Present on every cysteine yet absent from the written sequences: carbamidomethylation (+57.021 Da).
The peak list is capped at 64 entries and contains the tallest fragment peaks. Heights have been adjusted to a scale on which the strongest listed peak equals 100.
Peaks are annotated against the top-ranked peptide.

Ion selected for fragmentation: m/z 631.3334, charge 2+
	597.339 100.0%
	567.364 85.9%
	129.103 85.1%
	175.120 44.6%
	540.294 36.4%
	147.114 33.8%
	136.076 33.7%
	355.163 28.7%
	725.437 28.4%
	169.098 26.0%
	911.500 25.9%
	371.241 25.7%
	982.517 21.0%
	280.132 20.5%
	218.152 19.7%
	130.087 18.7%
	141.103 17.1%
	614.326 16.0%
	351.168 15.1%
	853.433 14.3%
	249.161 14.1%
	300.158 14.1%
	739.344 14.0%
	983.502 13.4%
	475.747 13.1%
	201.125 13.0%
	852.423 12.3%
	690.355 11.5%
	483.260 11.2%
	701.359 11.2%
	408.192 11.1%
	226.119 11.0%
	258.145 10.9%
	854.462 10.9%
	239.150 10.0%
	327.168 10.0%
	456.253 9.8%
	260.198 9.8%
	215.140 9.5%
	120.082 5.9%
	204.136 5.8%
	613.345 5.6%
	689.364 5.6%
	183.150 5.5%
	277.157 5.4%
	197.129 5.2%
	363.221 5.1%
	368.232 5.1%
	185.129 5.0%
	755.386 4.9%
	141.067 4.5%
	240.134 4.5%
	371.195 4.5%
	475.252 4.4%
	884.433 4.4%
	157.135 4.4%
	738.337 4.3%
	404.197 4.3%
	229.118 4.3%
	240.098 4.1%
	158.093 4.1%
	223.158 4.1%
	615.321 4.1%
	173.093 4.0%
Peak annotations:
175.120,y1 +R
371.241,y3 +PV
597.339,y5 +PE
725.437,y6 +K
363.221,y6++
854.462,y7 +E
911.500,y8 +G
456.253,y8++
540.294,y10++ +PA
280.132,b3 +(pyro)-EAP
351.168,b4 +A
408.192,b5 +G
158.093,y1-NH3
483.260,y4-NH3
226.119,internal PAG
240.134,internal APA
355.163,internal PAGE
Ranked matches:
* (pyro)-EAPAGEKPEPVR 75%

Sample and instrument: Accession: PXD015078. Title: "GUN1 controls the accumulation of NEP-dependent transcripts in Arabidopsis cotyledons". The sample was prepared from Arabidopsis thaliana. Sample conditions: strain: Col-0; genotype: wild type; material: seedlings (cotyledons); treatment: lincomycin; time: 6 days after sowing; extract: soluble protein fraction. Peptides were produced with trypsin as the protease. Acquisition was done on Q Exactive.